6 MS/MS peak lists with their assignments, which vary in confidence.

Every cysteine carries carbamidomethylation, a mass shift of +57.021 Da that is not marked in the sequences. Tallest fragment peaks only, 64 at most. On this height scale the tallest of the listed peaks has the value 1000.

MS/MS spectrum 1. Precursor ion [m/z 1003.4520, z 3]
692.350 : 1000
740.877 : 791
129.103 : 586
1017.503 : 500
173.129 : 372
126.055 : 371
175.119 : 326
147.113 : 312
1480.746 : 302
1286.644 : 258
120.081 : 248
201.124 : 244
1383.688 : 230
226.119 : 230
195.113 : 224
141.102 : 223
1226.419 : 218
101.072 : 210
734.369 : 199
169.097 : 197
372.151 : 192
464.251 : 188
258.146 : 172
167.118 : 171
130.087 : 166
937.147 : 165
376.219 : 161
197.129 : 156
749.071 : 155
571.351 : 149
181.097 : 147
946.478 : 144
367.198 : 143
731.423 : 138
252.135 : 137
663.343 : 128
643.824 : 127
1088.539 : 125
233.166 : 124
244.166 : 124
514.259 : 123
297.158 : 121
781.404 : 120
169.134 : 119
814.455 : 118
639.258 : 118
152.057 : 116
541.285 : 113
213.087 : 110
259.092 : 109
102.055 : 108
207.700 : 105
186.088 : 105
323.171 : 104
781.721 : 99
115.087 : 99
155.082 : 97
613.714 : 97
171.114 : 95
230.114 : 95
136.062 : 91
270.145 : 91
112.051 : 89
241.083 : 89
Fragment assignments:
* 147.11 = y1 +K
* 376.22 = y3 +TQ
* 734.37 = y7
* 1017.50 = y9 +PW
* 1088.54 = y10 +A
* 1286.64 = y12 +PT
* 643.82 = y12^2+
* 1383.69 = y13 +P
* 692.35 = y13^2+
* 1480.75 = y14 +P
* 740.88 = y14^2+
* 129.10 = y1-H2O
* 130.09 = y1-NH3
* 258.15 = y2-NH3
* 372.15 = b5-H3PO4
* 1226.42 = b13-H2O
* 230.11 = int. AGT
* 252.14 = int. PTA-H2O
* 270.15 = int. PTA
* 367.20 = int. PPTA
* 464.25 = int. PPPTA
* 101.07 = imm. Q
* 102.06 = imm. E
Best candidate: SGSGT(ph)PDTTSDASVLAPPPTAPWAGTETQK via the M+1 peak
P(correct): 50%
Could also be: SGS(ph)GTPDTTSDASVLAPPPTAPWAGTETQK via the M+1 peak (confidence 10%); S(ph)GSGTPDTTSDASVLAPPPTAPWAGTETQK via the M+1 peak (confidence 10%); SGSGTPDTTS(ph)DASVLAPPPTAPWAGTETQK via the M+1 peak (confidence 5%)
Localization is not certain.

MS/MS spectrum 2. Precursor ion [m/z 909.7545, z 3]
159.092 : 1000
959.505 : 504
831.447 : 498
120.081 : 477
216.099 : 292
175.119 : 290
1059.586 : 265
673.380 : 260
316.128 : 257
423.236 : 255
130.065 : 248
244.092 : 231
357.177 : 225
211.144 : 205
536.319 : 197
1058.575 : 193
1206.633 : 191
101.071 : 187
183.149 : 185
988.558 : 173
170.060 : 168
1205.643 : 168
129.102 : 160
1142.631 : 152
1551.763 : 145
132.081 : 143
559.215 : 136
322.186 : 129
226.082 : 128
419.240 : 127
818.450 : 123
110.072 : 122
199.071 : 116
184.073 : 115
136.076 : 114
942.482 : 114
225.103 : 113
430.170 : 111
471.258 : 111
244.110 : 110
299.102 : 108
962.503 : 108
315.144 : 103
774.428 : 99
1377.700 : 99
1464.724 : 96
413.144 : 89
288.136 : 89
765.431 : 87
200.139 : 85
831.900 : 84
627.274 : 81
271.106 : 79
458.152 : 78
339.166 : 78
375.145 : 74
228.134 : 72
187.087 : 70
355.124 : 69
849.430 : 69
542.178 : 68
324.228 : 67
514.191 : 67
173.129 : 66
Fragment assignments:
* 175.12 = y1 +R
* 322.19 = y2 +F
* 423.24 = y3 +T
* 536.32 = y4 +L
* 673.38 = y5 +H
* 774.43 = y6 +T
* 831.45 = y7 +G
* 959.51 = y8 +Q
* 1058.58 = y9 +V
* 1205.64 = y10 +F
* 1377.70 = y12 +GD
* 1464.72 = y13 +S
* 1551.76 = y14 +S
* 316.13 = b2 +WE
* 430.17 = b3 +N
* 559.22 = b4 +E
* 942.48 = y8-NH3
* 831.90 = y15-NH3^2+
* 413.14 = b3-NH3
* 288.14 = a2
* 200.14 = int. VQ-CO
* 216.10 = int. QS
* 226.08 = int. EN-H2O
* 228.13 = int. VQ
* 244.09 = int. EN
* 244.11 = int. GW
* 315.14 = int. WQ
* 339.17 = int. NEL-H2O
* 357.18 = int. NEL
* 101.07 = imm. Q
* 110.07 = imm. H
* 120.08 = imm. F
* 159.09 = imm. W
* 1059.59 = y9 iso1
Best candidate: WENELMGWQSSGDFVQGTHLTFR via the M+2 peak
P(correct): 95%
Could also be: none

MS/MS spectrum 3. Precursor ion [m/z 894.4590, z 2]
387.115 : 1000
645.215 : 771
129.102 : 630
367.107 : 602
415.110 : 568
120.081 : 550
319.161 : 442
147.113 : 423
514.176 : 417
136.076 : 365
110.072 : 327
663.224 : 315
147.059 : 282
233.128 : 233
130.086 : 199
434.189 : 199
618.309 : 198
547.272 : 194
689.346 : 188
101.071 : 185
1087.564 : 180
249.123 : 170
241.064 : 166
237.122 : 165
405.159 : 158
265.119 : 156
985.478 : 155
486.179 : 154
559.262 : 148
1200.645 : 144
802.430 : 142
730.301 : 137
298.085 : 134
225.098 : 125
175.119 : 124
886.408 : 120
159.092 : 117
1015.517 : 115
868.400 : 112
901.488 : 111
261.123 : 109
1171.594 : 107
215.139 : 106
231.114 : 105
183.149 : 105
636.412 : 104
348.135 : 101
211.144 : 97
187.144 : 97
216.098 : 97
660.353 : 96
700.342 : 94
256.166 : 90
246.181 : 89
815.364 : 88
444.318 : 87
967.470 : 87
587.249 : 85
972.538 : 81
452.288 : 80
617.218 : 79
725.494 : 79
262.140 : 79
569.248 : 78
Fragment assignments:
* 147.11 = y1 +K
* 262.14 = y2 +D
* 319.16 = y3 +G
* 434.19 = y4 +D
* 547.27 = y5 +L
* 618.31 = y6 +A
* 689.35 = y7 +A
* 802.43 = y8 +L
* 972.54 = y10 +AV
* 1087.56 = y11 +D
* 1200.65 = y12 +L
* 700.34 = b6
* 815.36 = b7 +D
* 886.41 = b8 +A
* 985.48 = b9 +V
* 129.10 = y1-H2O
* 130.09 = y1-NH3
* 660.35 = y13-H2O^2+
* 569.25 = b5-H2O
* 868.40 = b8-H2O
* 967.47 = b9-H2O
* 256.17 = int. LAA
* 101.07 = imm. Q
* 110.07 = imm. H
* 120.08 = imm. F
Best candidate: FSQSHLDAVLAALDGDK via the M+1 peak
P(correct): 99%
Could also be: none

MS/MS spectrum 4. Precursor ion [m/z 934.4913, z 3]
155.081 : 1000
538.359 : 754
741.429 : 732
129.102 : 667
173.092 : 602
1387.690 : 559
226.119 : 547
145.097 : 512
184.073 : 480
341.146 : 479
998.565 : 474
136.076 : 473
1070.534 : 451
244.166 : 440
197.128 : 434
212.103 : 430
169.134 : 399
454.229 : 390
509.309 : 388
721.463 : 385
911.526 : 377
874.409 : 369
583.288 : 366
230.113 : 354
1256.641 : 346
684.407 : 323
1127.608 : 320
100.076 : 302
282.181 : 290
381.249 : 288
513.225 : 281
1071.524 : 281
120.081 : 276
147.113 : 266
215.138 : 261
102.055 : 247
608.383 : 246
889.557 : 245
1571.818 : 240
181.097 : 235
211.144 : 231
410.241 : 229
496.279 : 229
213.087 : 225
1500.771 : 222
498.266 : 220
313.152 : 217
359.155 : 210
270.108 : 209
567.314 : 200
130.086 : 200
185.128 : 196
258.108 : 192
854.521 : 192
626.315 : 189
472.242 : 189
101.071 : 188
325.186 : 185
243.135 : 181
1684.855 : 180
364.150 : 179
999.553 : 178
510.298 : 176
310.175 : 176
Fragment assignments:
* 147.11 = y1 +K
* 244.17 = y2 +P
* 684.41 = y6
* 741.43 = y7 +G
* 854.52 = y8 +L
* 911.53 = y9 +G
* 998.57 = y10 +S
* 1127.61 = y11 +E
* 1256.64 = y12 +E
* 1387.69 = y13 +M
* 1500.77 = y14 +I
* 1571.82 = y15 +A
* 173.09 = b2 +AT
* 129.10 = y1-H2O
* 130.09 = y1-NH3
* 155.08 = b2-H2O
* 226.12 = b3-H2O
* 513.23 = b6-H2O
* 626.32 = b7-H2O
* 145.10 = a2
* 212.10 = int. TAG-H2O
* 230.11 = int. TAG
* 313.15 = int. PTN
* 325.19 = int. GLGP
* 341.15 = int. EQT-H2O
* 359.16 = int. EQT
* 472.24 = int. LEQT
* 101.07 = imm. Q
* 102.06 = imm. E
Best candidate: ATAGTELEQTILAIMEESGLGPTNKPK via the M+2 peak
P(correct): 98%
Could also be: none

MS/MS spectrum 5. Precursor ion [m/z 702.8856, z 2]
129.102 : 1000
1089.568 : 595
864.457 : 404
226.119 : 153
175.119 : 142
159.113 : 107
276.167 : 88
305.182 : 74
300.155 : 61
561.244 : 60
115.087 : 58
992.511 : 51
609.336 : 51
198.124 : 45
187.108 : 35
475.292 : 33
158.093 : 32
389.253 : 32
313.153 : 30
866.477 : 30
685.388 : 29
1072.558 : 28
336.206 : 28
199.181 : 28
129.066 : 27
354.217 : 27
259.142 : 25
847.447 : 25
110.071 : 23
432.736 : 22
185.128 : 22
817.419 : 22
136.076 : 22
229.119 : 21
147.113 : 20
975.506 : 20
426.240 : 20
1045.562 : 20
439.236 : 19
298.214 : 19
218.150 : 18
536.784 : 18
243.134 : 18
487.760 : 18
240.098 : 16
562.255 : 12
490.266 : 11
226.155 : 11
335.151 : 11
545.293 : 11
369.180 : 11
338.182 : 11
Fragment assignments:
* 175.12 = y1 +R
* 338.18 = y2 +Y
* 864.46 = y7
* 432.74 = y7^2+
* 992.51 = y8 +Q
* 1089.57 = y9 +P
* 545.29 = y9^2+
* 609.34 = y10^2+ +K
* 187.11 = b2 +SV
* 158.09 = y1-NH3
* 487.76 = y8-H2O^2+
* 159.11 = a2
* 198.12 = int. PQ-CO
* 226.12 = int. PQ
* 226.16 = int. KP
* 313.15 = int. PTN
* 136.08 = imm. Y
Best candidate: SVKPQPTNITYR via the M+1 peak
P(correct): 99%
Could also be: none

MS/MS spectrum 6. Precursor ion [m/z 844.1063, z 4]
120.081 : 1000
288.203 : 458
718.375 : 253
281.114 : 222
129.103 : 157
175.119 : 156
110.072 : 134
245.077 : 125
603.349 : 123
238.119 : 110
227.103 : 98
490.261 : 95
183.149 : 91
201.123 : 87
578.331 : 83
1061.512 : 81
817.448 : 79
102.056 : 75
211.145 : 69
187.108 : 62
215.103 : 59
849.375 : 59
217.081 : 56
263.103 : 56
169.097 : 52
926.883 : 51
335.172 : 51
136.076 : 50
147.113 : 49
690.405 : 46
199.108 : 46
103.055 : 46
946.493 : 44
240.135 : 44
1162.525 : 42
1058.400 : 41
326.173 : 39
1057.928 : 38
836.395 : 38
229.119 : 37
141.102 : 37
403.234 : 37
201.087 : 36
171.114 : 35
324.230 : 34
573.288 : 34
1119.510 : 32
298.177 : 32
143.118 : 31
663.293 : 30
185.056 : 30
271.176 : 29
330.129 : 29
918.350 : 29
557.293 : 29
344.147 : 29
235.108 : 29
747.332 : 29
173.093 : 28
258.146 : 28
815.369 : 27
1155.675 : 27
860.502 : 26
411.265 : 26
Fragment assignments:
* 175.12 = y1 +R
* 288.20 = y2 +I
* 403.23 = y3 +D
* 490.26 = y4 +S
* 603.35 = y5 +I
* 718.38 = y6 +D
* 817.45 = y7 +V
* 946.49 = y8 +E
* 1061.51 = y9 +D
* 169.10 = b2 +AP
* 918.35 = b15^2+
* 271.18 = y2-NH3
* 238.12 = b3-H3PO4
* 747.33 = b13-H3PO4^2+
* 926.88 = b16-H3PO4^2+
* 1057.93 = b18-H3PO4^2+
* 141.10 = a2
* 187.11 = int. DV-CO
* 201.12 = int. IS
* 215.10 = int. DV
* 217.08 = int. DE-CO
* 229.12 = int. DL
* 235.11 = int. FD-CO
* 245.08 = int. DE
* 263.10 = int. FD
* 330.13 = int. DVD
* 344.15 = int. DLD
* 102.06 = imm. E
* 110.07 = imm. H
* 120.08 = imm. F
Best candidate: APS(ph)FDHLRDEDLDEDDFDVDEVDISDIR via the M+1 peak
P(correct): 99%
Could also be: none

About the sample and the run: This sample is of Neurospora crassa origin. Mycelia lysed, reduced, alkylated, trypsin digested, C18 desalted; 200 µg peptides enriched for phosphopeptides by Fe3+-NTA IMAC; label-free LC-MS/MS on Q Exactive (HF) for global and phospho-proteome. The peptides result from digestion with trypsin.